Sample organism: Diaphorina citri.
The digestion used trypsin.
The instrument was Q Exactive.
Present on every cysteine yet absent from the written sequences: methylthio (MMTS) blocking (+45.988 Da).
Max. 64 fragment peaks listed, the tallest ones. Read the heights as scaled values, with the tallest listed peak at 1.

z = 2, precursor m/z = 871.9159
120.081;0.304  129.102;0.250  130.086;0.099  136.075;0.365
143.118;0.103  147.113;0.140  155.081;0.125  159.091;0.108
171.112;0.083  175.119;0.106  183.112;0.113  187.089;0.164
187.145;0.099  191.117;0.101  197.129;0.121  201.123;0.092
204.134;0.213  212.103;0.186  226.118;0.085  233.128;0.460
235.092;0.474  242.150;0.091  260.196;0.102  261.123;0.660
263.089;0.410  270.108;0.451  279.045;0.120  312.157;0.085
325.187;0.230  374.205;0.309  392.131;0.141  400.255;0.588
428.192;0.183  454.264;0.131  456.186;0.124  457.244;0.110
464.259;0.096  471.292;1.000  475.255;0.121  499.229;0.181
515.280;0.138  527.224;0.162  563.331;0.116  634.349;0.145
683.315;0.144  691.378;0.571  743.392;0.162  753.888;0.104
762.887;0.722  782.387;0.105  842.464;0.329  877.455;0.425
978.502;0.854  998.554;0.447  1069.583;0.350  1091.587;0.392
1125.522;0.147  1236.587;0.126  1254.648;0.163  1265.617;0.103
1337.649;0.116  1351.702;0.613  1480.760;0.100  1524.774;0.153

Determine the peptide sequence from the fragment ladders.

With a charge of 2+, the precursor at m/z 871.9159 amounts to 1741.817 Da as a neutral molecule.

y series, read from the C-terminus, beginning at water plus a proton (19.018):
y1 147.113: +128.095 = K
y2 260.196: +113.083 = L/I
y4 471.292: +211.096 = a gap (could be N + P, in either order)
y5 634.349: +163.057 = Y
y6 691.378: +57.029 = G
y7 877.455: +186.077 = W
y8 978.502: +101.047 = T
y9 1091.587: +113.085 = L/I
y10 1254.648: +163.061 = Y
y11 1351.702: +97.054 = P
Subtract the last y ion from the whole peptide (MH+): 391.12 = residues left unassigned

The b-ion series, read from the N-terminus, with a start of 1.007 (one proton):
b2 263.089: +262.082 = a gap (could be C(+45.99) + L/I, or D + F, or D + M(+15.99), or M + M, in either order)
b3 392.131: +129.042 = E

From these steps alone: [gap 262.082]EPYLTWGY[gap 211.096]LK. L = Leu or Ile.

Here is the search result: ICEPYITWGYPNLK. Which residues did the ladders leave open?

IC[+45.9877] accounts for the 262.082 gap (calc. 262.081).
PN accounts for the 211.096 gap (calc. 211.096).
Its calculated mass is 1741.821 Da, and the precursor gives 1741.817.

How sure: confident
Identified fragments:
147.113 y1
260.196 y2
471.292 y4
634.349 y5
691.378 y6
877.455 y7
978.502 y8
1091.587 y9
1254.648 y10
1351.702 y11
263.089 b2
392.131 b3
129.102 y1-H2O
130.086 y1-NH3
454.264 y4-NH3
235.092 a2
325.187 int(PNL)
374.205 int(PYI)
475.255 int(PYIT)
136.075 immonium Y
159.091 immonium W